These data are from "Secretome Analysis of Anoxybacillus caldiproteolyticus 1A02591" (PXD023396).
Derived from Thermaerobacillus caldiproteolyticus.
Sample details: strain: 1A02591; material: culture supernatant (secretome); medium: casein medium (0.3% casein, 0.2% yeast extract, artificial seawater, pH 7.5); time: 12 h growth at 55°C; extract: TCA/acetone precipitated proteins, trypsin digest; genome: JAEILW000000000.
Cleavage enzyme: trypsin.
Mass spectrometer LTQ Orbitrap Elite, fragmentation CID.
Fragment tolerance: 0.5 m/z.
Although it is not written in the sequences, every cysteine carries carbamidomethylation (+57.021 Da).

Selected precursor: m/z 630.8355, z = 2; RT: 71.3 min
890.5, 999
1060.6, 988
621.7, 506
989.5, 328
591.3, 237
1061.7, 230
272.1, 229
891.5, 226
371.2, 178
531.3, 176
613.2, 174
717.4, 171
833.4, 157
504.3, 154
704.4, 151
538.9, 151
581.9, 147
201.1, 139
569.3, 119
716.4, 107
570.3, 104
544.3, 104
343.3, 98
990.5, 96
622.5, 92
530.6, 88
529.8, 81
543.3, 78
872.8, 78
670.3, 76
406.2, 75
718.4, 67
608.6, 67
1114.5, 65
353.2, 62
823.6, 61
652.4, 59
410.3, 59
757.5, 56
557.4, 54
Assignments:
504.3 → y4
591.3 → y5
704.4 → y6
833.4 → y7
890.5 → y8
989.5 → y9
1060.6 → y10
201.1 → b2
272.1 → b3
371.2 → b4
557.4 → b6
670.3 → b7
757.5 → b8
1114.5 → b11
353.2 → b4-H2O
410.3 → b5-H2O
652.4 → b7-H2O
343.3 → a4
621.7 → precursor-H2O++
891.5 → y8 13C
990.5 → y9 13C
1061.7 → y10 13C
What it could be:
1) TVAVGEISDELK, 99%
Modifications: none | Chemical formula: C54H93N13O21 | Monoisotopic mass: 1259.6609 Da | Cleavages seen: 8 of 11 | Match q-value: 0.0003 | Taxon: Thermaerobacillus caldiproteolyticus | Observed mass: 1259.656 Da